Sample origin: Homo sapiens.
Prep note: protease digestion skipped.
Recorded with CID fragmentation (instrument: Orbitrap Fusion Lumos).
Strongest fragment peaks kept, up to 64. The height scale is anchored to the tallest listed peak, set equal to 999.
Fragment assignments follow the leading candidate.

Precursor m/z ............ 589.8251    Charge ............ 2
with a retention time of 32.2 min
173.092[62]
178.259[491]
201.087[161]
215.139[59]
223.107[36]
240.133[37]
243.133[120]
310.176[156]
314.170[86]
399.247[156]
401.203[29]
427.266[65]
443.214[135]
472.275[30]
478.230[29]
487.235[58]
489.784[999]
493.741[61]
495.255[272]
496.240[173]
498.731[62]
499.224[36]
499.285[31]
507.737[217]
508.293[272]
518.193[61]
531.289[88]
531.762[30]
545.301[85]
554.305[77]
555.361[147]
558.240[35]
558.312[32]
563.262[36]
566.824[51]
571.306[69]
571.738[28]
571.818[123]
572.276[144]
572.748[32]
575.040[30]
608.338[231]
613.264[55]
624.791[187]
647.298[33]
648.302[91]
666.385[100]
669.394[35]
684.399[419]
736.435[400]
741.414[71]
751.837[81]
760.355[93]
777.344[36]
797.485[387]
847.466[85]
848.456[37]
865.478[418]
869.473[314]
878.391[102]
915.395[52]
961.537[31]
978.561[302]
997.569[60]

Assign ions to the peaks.
173.092 -> a2, 201.087 -> b2, 215.139 -> EI-CO internal, 243.133 -> EI internal, 310.176 -> y2, 314.170 -> b3, 427.266 -> KLGQ internal, 443.214 -> b4, 478.230 -> y4-NH3, 489.784 -> y8^2, 495.255 -> y4, 499.285 -> b9^2, 545.301 -> y9-H2O^2, 554.305 -> y9^2, 571.306 -> b5, 608.338 -> y5, 666.385 -> b6-H2O, 684.399 -> b6, 736.435 -> y6, 741.414 -> b7, 847.466 -> y7-H2O, 848.456 -> y7-NH3, 865.478 -> y7, 869.473 -> b8, 961.537 -> y8-NH3, 978.561 -> y8, 997.569 -> b9

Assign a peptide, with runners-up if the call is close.
AEIEKLGQKY 0.99

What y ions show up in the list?
y2, y4, y5, y6, y7, y8 and y9.